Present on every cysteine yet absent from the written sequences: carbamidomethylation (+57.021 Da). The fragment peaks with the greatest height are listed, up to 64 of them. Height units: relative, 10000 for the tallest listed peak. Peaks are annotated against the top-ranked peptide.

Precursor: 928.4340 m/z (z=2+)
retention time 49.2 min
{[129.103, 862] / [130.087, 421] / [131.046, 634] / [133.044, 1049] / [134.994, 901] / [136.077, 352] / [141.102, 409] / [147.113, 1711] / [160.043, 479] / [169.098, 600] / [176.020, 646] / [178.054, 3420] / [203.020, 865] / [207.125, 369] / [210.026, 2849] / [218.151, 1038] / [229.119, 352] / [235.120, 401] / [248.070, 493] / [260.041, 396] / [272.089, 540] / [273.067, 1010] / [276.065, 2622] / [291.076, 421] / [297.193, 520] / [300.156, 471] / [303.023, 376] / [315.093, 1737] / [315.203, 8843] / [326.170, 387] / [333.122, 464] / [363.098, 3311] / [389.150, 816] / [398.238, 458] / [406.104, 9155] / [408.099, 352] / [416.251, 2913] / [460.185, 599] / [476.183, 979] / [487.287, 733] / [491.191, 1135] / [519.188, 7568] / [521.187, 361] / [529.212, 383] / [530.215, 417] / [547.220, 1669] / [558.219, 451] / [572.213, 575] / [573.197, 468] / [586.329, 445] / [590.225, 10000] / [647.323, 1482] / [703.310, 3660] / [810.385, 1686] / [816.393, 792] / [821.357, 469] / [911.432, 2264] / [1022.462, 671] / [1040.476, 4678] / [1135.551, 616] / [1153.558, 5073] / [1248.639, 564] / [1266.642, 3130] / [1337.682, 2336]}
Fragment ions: 129.103 y1-H2O; 130.087 y1-NH3; 131.046 b1; 133.044 imm. C(cam); 136.077 imm. Y; 141.102 int PA-CO; 147.113 y1; 169.098 int PA; 218.151 y2; 229.119 int DL; 248.070 int CD-CO; 273.067 b2-H2O; 276.065 int CD; 291.076 b2; 297.193 y3-H2O; 300.156 int DLA; 315.203 y3; 333.122 int CAT; 389.150 int CDL; 398.238 y4-H2O; 406.104 b3; 416.251 y4; 460.185 int CDLA; 487.287 y5; 491.191 a4; 519.188 b4; 572.213 b5-H2O; 590.225 b5; 647.323 y6; 703.310 b6; 810.385 y7; 816.393 b7; 911.432 y8; 1022.462 y9-H2O; 1040.476 y9; 1135.551 y10-H2O; 1153.558 y10; 1248.639 y11-H2O; 1266.642 y11; 1337.682 y12
Peptide call: (+43.01)-SCDLALLETYCATPAK
Posterior probability: 0.90
Mods: carbamylation on the N-terminus
Molecular formula: C78H126N20O28S2
Matched intensity: 79%
Taxon: Homo sapiens
Order not shown by the fragments: none

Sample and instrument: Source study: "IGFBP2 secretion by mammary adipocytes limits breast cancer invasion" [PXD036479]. Sample source (organism): Homo sapiens. The sample: material: conditioned medium; extract: GFP-trap immunoprecipitation after DTBP cross-linking. The peptides come from proteins digested with trypsin. Fragmentation by HCD; spectra measured on Q Exactive HF.